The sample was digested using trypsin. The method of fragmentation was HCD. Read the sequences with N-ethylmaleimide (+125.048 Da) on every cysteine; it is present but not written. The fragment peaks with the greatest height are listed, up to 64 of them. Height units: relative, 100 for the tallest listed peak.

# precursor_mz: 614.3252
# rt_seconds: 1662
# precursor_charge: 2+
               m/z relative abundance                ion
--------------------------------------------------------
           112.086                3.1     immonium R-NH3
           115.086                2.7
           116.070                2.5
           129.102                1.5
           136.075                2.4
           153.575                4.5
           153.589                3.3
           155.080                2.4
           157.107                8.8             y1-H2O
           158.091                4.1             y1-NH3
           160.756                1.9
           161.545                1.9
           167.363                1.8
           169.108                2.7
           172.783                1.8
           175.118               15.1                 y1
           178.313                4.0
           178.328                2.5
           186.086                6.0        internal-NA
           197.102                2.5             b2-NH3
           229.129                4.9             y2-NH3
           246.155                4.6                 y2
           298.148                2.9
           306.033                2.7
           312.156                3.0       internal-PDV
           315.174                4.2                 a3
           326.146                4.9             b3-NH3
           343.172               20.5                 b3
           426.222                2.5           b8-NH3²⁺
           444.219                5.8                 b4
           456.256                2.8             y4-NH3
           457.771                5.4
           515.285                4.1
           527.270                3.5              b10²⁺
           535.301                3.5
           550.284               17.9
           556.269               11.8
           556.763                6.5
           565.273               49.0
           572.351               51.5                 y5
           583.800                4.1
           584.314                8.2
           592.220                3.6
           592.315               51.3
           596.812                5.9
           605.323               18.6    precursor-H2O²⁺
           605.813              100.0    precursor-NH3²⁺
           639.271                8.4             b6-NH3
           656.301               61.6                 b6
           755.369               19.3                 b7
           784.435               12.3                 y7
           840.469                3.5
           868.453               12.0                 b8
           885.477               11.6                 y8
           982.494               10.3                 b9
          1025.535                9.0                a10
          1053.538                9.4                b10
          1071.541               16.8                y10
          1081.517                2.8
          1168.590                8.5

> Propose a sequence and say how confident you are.
- RGETPDVINAR - near certain, 99%

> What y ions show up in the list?
y1, y2, y5, y7, y8 and y10.

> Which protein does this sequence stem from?
BY PROTMAP: gi|814539774|emb|CEQ42897.1| SPOSA6832_04768, partial [Sporidiobolus salmonicolor] (FGENESH: predicted gene_5.596, A0A0K3CF87, Rhodotorula toruloides), residues 610 to 620 (not unique: other genes encoding it, 2).